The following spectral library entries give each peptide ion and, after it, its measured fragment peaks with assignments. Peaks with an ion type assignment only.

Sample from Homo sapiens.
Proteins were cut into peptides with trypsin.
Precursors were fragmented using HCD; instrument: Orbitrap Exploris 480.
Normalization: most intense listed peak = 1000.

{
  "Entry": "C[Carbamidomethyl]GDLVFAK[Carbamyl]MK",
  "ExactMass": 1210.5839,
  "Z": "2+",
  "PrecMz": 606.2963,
  "peakList": [[333.085,1000,"b3"],[667.357,605,"y5"],[766.424,380,"y6"],[120.080,262,"immonium F"],[133.043,240,"a1"],[218.059,234,"b2"],[446.169,230,"b4"],[129.102,225,"y1-H2O"],[418.173,215,"a4"],[879.510,173,"y7"],[520.289,172,"y4"],[147.112,140,"y1"],[650.334,138,"y5-NH3"],[994.532,107,"y8"],[749.398,98,"y6-NH3"],[278.151,97,"y2"],[449.253,90,"y3"],[545.239,88,"b5"],[517.241,81,"a5"],[190.064,79,"a2"],[1051.556,79,"y9"],[390.214,74,"int. FAK[Carbamyl]"]]
}
Confidence: 0.90